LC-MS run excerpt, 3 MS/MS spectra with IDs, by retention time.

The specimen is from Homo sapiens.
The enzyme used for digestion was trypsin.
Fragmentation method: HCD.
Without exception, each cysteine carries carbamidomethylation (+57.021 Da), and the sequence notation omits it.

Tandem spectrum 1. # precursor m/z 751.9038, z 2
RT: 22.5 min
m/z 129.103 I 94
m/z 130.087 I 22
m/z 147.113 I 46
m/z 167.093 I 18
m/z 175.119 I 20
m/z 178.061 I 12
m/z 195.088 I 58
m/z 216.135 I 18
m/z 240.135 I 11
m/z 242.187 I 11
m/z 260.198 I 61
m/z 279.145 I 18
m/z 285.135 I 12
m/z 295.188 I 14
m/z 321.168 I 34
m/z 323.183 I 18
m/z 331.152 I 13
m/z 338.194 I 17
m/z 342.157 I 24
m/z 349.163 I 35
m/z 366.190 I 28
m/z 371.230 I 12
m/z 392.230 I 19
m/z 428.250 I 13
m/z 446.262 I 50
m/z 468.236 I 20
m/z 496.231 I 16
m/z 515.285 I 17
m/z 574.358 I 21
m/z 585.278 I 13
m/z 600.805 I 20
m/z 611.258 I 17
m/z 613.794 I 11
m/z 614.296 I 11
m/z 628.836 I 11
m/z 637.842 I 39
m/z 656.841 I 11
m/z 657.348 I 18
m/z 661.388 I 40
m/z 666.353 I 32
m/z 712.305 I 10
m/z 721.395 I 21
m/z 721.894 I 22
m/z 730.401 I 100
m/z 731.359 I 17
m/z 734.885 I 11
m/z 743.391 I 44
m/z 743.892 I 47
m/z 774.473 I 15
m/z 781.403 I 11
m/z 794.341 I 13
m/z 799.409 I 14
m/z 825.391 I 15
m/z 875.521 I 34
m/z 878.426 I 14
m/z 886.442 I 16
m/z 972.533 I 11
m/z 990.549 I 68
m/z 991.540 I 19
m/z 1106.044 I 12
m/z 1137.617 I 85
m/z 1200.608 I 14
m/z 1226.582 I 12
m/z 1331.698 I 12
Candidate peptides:
1) [Carbamyl]-KGHFDTLSKGELK - high, 99%
Fragment ions:
ion	m/z
y1-H2O	129.10
y1-NH3	130.09
y1	147.11
internal-GH-CO	167.09
internal-GH	195.09
internal-SK	216.14
y2-H2O	242.19
y2	260.20
internal-HF	285.14
a3	338.19
internal-GHF	342.16
b3-NH3	349.16
b3	366.19
y3-H2O	371.23
y4-H2O	428.25
y4	446.26
b4-NH3	496.23
y5	574.36
b5-NH3	611.26
b11-NH3 2+	613.79
b11-NH3 2+ isotope	614.30
y11-H2O 2+	628.84
y11 2+	637.84
y12-H2O 2+	657.35
y6	661.39
y12 2+	666.35
b6-NH3	712.31
precursor-NH3 2+	743.39
precursor-NH3 2+ isotope	743.89
y7	774.47
b7-NH3	825.39
y8	875.52
y9-H2O	972.53
y9	990.55
y10	1137.62
b11-NH3	1226.58
y12	1331.70

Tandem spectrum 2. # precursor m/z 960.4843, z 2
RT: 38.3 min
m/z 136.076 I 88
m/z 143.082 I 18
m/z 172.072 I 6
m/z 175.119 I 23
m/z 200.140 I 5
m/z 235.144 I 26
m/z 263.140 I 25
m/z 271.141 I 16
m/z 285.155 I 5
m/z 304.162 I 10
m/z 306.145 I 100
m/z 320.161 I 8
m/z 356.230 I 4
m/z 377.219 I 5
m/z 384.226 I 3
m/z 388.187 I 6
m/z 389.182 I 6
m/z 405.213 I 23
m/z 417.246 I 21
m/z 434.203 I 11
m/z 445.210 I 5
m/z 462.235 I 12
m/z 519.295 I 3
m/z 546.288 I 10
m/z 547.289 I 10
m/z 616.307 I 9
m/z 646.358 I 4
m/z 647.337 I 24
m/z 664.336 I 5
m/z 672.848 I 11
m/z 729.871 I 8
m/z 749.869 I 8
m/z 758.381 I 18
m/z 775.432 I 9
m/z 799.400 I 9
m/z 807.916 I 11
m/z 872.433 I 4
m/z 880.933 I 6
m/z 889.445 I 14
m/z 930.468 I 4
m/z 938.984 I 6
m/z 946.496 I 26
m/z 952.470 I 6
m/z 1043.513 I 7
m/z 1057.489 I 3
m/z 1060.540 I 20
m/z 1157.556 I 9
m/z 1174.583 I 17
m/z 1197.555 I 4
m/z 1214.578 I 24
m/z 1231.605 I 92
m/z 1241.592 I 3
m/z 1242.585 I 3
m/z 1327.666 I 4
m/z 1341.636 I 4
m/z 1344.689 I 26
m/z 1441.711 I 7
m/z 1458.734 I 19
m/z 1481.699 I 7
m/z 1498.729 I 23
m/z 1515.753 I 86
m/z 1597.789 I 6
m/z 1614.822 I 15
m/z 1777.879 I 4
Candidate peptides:
1) [Carbamyl]-VYVGNLGNNGNKTELER - high, 99%
Fragment ions:
ion	m/z
immonium Y	136.08
b1	143.08
internal-GN	172.07
y1	175.12
internal-YV-CO	235.14
internal-YV	263.14
internal-VGN	271.14
internal-GNL	285.16
y2	304.16
b2	306.15
internal-YVG	320.16
a3	377.22
internal-VGNL	384.23
b3	405.21
y3	417.25
internal-YVGN	434.20
b4	462.24
y4	546.29
y11 2+	616.31
y5	647.34
y12-NH3 2+	664.34
y12 2+	672.85
y13 2+	729.87
y14-NH3 2+	749.87
y14 2+	758.38
y6	775.43
y15-NH3 2+	799.40
y15 2+	807.92
y16-NH3 2+	880.93
y16 2+	889.45
y8	946.50
y9-NH3	1043.51
y9	1060.54
y10-NH3	1157.56
y10	1174.58
y11-NH3	1214.58
y11	1231.61
y12-NH3	1327.67
y12	1344.69
y13-NH3	1441.71
y13	1458.73
y14-NH3	1498.73
y14	1515.75
y15-NH3	1597.79
y15	1614.82
y16	1777.88

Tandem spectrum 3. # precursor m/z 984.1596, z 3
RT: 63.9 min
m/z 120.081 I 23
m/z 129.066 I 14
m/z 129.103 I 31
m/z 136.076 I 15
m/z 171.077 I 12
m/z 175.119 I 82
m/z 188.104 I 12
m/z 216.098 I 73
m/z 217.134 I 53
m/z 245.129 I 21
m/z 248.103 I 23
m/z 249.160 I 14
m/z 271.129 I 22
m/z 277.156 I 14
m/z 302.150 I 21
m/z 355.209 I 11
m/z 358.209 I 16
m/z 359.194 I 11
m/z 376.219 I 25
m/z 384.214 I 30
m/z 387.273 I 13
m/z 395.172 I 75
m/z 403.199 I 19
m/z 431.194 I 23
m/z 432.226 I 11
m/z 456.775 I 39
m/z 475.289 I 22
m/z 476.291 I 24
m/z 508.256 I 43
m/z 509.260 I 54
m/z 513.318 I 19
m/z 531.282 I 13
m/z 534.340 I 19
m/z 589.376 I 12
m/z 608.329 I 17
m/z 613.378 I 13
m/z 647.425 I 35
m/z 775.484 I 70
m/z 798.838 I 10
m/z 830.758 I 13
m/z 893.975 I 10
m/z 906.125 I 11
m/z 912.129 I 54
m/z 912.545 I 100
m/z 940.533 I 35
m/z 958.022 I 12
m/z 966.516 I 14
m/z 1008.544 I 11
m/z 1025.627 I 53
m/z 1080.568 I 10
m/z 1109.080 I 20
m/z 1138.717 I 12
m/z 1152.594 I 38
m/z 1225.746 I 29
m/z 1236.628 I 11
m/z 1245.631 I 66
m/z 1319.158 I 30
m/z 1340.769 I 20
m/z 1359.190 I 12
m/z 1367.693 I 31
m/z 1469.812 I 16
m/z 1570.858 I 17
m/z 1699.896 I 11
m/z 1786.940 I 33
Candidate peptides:
1) TNPFGESGGSTKSETEDSILHQLFIVR via the M+1 peak - fairly high, 90%
Fragment ions:
ion	m/z
immonium F	120.08
y1	175.12
a2	188.10
b2	216.10
internal-PF-CO	217.13
internal-PF	245.13
internal-PFG	302.15
y3	387.27
internal-PFGE	431.19
y7 2+	456.78
y8 2+	513.32
y4	534.34
y10 2+	613.38
y5	647.43
y6	775.48
y15 2+	893.98
y25 3+	912.13
y7	912.55
y16 2+	958.02
y17 2+	1008.54
y8	1025.63
y19 2+	1080.57
y20 2+	1109.08
y9	1138.72
y21 2+	1152.59
y10	1225.75
y23-H2O 2+	1236.63
y23 2+	1245.63
y24 2+	1319.16
y11	1340.77
y25-NH3 2+	1359.19
y25 2+	1367.69
y12	1469.81
y13	1570.86
y14	1699.90
y15	1786.94